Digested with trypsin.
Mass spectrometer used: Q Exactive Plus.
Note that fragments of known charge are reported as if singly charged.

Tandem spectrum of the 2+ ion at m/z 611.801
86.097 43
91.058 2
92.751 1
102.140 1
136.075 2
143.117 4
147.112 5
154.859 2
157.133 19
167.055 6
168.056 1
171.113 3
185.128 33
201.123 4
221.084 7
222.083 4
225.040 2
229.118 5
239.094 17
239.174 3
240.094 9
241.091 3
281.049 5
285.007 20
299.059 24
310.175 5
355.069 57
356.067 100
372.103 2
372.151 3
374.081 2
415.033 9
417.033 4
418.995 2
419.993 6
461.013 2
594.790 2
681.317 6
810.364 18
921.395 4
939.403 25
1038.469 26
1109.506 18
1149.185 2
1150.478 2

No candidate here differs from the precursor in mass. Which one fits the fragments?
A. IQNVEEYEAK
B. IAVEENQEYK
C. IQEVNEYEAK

B, which is IAVEENQEYK. Matches (b and y ions) = 2 for A, 8 for B and 2 for C.

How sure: very strong
Ion assignments:
86.10: immonium L/I
136.08: immonium Y
147.11: y1
157.13: a2
185.13: b2
310.18: y2
372.15: int ENQ
681.32: y5
810.36: y6
921.40: y7-H2O
939.40: y7
1038.47: y8
1109.51: y9